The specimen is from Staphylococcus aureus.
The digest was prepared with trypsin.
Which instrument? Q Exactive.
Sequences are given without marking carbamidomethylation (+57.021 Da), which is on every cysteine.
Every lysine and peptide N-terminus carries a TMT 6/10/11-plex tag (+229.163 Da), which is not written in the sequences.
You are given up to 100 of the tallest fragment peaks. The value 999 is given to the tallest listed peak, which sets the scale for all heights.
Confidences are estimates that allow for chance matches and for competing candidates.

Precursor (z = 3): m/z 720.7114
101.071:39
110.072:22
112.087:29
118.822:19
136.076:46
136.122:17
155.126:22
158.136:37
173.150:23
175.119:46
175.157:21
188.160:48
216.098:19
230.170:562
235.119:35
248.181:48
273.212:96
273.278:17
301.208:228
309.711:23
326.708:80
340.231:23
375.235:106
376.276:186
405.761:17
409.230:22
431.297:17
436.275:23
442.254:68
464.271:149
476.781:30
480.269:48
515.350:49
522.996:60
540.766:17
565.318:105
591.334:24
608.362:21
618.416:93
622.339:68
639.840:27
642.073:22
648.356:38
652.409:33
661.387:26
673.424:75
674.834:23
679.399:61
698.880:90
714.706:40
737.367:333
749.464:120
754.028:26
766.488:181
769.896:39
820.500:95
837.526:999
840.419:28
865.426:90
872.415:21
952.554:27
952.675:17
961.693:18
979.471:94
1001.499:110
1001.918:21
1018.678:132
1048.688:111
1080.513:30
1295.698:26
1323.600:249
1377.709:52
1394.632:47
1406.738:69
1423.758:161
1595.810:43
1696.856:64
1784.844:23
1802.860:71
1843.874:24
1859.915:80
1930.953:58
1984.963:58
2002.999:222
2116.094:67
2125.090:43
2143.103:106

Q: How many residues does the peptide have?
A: 15 residues.

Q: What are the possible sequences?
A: AYTGDQNTQDAPHRK (99%)

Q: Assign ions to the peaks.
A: 376.28 = y1; 766.49 = y4; 837.53 = y5; 952.55 = y6; 476.78 = y6++; 591.33 = y8++; 1295.70 = y9; 648.36 = y9++; 1423.76 = y10; 769.90 = y11++; 1595.81 = y12; 1696.86 = y13; 1859.92 = y14; 301.21 = b1; 464.27 = b2; 565.32 = b3; 622.34 = b4; 737.37 = b5; 865.43 = b6; 979.47 = b7; 1080.51 = b8; 1323.60 = b10; 1394.63 = b11; 1784.84 = b14; 515.35 = y2-NH3; 652.41 = y3-NH3; 326.71 = y3-NH3++; 749.46 = y4-NH3; 375.24 = y4-NH3++; 820.50 = y5-NH3; 639.84 = y9-NH3++; 1406.74 = y10-NH3; 840.42 = y13-NH3++; 273.21 = a1; 436.28 = a2; 714.71 = precursor-H2O+++; 216.10 = int(NT); 235.12 = int(PH); 101.07 = Q immonium; 110.07 = H immonium; 112.09 = R-NH3 immonium; 136.08 = Y immonium; 230.17 = whole tag

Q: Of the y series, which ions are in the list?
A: y1, y4, y5, y6, y8, y9, y10, y11, y12, y13 and y14.

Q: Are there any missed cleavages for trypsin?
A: The missed-cleavage count is 1, with no cut after R14.

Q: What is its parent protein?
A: Glyceraldehyde-3-phosphate dehydrogenase (gapA, P0A038), residues 179 to 193 (shared; other genes: 11).